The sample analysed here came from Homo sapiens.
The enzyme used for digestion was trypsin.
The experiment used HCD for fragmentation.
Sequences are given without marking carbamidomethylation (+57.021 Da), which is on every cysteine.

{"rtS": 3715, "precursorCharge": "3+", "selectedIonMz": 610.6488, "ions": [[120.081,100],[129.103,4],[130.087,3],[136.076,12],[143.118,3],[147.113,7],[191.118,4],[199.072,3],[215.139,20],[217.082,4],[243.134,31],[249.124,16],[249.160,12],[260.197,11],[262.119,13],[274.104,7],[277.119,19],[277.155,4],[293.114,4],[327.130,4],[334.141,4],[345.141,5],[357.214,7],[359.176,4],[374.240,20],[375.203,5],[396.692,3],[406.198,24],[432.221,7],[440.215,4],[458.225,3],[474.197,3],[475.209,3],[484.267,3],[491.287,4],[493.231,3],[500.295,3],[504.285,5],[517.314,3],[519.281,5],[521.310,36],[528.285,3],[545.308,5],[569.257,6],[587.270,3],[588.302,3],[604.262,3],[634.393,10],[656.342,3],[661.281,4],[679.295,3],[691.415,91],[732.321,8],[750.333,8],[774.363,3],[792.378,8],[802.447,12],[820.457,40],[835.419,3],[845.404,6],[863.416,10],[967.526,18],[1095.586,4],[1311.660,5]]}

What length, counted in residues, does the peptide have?
Residues: 16.

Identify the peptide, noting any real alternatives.
1) LEYISEGAFEGLFNLK: 0.99

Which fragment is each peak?
y_1 at 147.113; y_2 at 260.197; y_3 at 374.240; y_4 at 521.310; y_5 at 634.393; y_6 at 691.415; y_7 at 820.457; y_8 at 967.526; y_8^2 at 484.267; y_10 at 1095.586; y_12 at 1311.660; b_2 at 243.134; b_3 at 406.198; b_4 at 519.281; b_7 at 792.378; b_8 at 863.416; y_1-H2O at 129.103; y_1-NH3 at 130.087; y_3-NH3 at 357.214; y_4-NH3 at 504.285; y_7-H2O at 802.447; b_5-H2O at 588.302; b_7-H2O at 774.363; b_8-H2O at 845.404; a_2 at 215.139; a_4 at 491.287; a_8 at 835.419; SE-H2O internal at 199.072; SE internal at 217.082; FE-CO internal at 249.124; YI-CO internal at 249.160; FN internal at 262.119; SEG internal at 274.104; FE internal at 277.119; YI internal at 277.155; EY internal at 293.114; FEG internal at 334.141; SEGA internal at 345.141; LFN internal at 375.203; EYIS internal at 493.231; imm F at 120.081; imm Y at 136.076

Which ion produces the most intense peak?
Ion: imm F. m/z: 120.081. Corresponds to the immonium ion of phenylalanine.